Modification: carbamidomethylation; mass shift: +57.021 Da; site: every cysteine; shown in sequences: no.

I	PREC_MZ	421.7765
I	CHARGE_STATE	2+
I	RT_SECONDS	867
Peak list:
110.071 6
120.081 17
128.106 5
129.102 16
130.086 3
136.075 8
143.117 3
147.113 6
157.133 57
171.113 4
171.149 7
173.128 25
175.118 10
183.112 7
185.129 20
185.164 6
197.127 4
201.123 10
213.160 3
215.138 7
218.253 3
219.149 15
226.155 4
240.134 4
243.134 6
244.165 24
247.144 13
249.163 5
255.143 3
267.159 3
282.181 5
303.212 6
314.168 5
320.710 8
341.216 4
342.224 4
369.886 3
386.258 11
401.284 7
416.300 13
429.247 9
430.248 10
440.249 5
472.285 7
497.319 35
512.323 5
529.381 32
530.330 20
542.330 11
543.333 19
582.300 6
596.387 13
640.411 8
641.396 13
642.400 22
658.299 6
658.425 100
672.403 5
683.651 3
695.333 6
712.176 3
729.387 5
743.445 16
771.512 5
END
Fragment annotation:
- 147.113: y1 +K
- 303.212: y2 +R
- 416.300: y3 +L
- 529.381: y4 +I
- 658.425: y5 +E
- 771.512: y6 +L
- 386.258: y6^2
- 185.129: b2 +AL
- 314.168: b3 +E
- 129.102: y1-H2O
- 130.086: y1-NH3
- 640.411: y5-H2O
- 641.396: y5-NH3
- 320.710: y5-H2O^2
- 157.133: a2
- 512.323: int. EILR
Best candidate: ALEILRK 95%
Modified residues: none | Calculated mass: 841.5385 Da | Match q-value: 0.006 | Precursor neutral mass: 841.538 Da

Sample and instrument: Source organism: Homo sapiens. Conditions of this sample: strain: HEK293T; material: cell lysate immunoprecipitate; genotype: Flag-DCLK1 overexpression; extract: co-immunoprecipitation. Digestion enzyme: trypsin. Acquired on Q Exactive Plus with HCD.